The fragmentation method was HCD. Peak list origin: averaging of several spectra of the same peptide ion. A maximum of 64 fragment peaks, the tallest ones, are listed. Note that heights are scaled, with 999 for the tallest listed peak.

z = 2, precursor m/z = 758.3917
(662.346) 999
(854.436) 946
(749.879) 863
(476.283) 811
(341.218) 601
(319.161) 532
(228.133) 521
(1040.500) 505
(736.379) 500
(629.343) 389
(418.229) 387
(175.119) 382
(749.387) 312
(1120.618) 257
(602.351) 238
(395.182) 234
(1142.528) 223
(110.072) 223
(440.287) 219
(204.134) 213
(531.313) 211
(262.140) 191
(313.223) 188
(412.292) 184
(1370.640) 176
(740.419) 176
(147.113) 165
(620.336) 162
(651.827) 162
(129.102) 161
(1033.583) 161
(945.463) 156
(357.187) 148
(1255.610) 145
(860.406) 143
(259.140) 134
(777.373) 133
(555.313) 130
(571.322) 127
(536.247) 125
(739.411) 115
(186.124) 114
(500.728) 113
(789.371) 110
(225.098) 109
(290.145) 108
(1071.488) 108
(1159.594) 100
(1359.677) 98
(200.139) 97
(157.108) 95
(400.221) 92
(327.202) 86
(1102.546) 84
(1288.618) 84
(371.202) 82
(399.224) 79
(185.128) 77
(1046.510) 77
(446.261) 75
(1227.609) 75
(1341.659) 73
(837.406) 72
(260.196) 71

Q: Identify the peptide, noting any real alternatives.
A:
1) RAEITPAN[+0.9840]ADTVTR - firm, 99%

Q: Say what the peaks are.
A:
157.108 → y1-H2O
175.119 → y1
259.140 → y2-NH3
357.187 → b3
476.283 → y4
571.322 → b5
662.346 → y6
739.411 → b7
749.387 → parent-H2O++
749.879 → parent-NH3++
777.373 → y7
837.406 → b8-NH3
854.436 → b8
945.463 → y9
1040.500 → b10
1046.510 → y10
1159.594 → y11
1341.659 → b13
1359.677 → y13

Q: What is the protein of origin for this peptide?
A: 2,3,4,5-tetrahydropyridine-2,6-dicarboxylate N-succinyltransferase (dapD, P0A9D8), residues 15 to 28.

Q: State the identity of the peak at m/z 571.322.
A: That peak, m/z 571.322, is b5: the first 5 residues (RAEIT), charge 1+.